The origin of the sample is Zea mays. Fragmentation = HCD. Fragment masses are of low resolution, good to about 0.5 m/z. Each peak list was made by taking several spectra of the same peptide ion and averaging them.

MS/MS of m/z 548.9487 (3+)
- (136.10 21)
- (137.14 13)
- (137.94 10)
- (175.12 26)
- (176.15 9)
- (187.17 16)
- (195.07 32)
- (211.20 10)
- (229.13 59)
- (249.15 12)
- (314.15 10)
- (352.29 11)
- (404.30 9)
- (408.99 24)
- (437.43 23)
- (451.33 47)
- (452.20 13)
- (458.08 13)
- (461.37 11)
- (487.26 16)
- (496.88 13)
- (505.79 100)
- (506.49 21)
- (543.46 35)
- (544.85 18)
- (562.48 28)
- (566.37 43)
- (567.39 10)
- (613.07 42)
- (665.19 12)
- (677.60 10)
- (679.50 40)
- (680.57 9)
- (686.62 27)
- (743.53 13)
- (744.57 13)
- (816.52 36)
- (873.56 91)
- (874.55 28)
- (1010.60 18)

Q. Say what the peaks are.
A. 136.10: immonium Y | 175.12: y1 | 211.20: b3²⁺ | 408.99: y6²⁺ or y10³⁺ | 437.43: y7²⁺ | 451.33: y3 | 452.20: y3 isotope | 458.08: y11³⁺ | 496.88: y8-H2O²⁺ | 505.79: y8²⁺ | 562.48: y9²⁺ | 566.37: y4 | 567.39: y4 isotope | 613.07: y10²⁺ | 677.60: y11-H2O²⁺ | 679.50: y5 or b11²⁺ | 686.62: y11²⁺ | 816.52: y6 | 873.56: y7 | 874.55: y7 isotope | 1010.60: y8

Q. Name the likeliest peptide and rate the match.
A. C[+57.0215]LFTLHGHLDYIR
ID confidence: confident, 99%

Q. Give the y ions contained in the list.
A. y1, y3, y4, y6, y7, y8, y9, y10 and y11.

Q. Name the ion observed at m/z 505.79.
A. At m/z 505.79: y8²⁺, corresponding to the last 8 residues (HGHLDYIR), charge 2+.

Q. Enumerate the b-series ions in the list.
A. b3.

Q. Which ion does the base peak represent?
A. Ion: y8²⁺. m/z: 505.79. Corresponds to the last 8 residues (HGHLDYIR), charge 2+.